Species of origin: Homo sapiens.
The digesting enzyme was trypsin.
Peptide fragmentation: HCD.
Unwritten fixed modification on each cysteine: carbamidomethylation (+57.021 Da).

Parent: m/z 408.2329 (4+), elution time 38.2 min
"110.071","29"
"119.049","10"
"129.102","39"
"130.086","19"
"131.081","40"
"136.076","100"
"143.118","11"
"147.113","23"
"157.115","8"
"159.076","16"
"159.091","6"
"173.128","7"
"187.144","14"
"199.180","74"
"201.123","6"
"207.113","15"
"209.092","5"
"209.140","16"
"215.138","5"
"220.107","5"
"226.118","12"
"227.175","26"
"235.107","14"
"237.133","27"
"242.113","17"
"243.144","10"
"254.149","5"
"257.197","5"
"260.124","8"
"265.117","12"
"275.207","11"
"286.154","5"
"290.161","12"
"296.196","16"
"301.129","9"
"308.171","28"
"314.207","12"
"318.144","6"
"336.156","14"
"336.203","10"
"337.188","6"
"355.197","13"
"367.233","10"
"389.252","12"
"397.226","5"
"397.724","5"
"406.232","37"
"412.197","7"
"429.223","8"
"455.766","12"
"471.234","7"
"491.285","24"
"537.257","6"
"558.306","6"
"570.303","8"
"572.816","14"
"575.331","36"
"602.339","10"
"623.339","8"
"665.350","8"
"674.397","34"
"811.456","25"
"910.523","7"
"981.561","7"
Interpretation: LLSATYAVHVWNKK
Conf.: very high, 99%
Modifications: none
Calculated monoisotopic mass: 1628.9039 Da
Share of listed intensity explained: 85%
Backbone bonds with an ion: 12 of 13
Protein match: Lactosylceramide 4-alpha-galactosyltransferase (A4GALT, Q9NPC4)
Taxon: Homo sapiens
Precursor neutral mass: 1628.902 Da
Order taken from the database: none
Explained peaks: 110.071 (immonium H); 129.102 (y1-18); 130.086 (y1-17); 131.081 (internal-SA-28); 136.076 (immonium Y); 147.113 (y1); 159.076 (internal-SA); 159.091 (immonium W); 173.128 (internal-LS-28); 199.180 (a2); 201.123 (internal-LS); 207.113 (internal-YA-28); 209.140 (internal-VH-28); 227.175 (b2); 235.107 (internal-YA); 237.133 (internal-VH); 242.113 (internal-SAT-18); 243.144 (internal-NK); 257.197 (y2-18); 260.124 (internal-SAT); 265.117 (internal-TY); 275.207 (y2); 286.154 (internal-VW); 296.196 (b3-18); 301.129 (internal-WN); 308.171 (internal-AVH); 314.207 (b3); 318.144 (internal-ATY-18); 336.156 (internal-ATY); 336.203 (internal-VHV); 367.233 (b4-18); 389.252 (y3); 406.232 (y6^2); 429.223 (internal-WNK); 455.766 (y7^2); 471.234 (internal-YAVH); 491.285 (y8^2); 537.257 (internal-HVWN); 558.306 (y4-17); 572.816 (y9^2); 575.331 (y4); 623.339 (y10^2); 674.397 (y5); 811.456 (y6); 910.523 (y7); 981.561 (y8)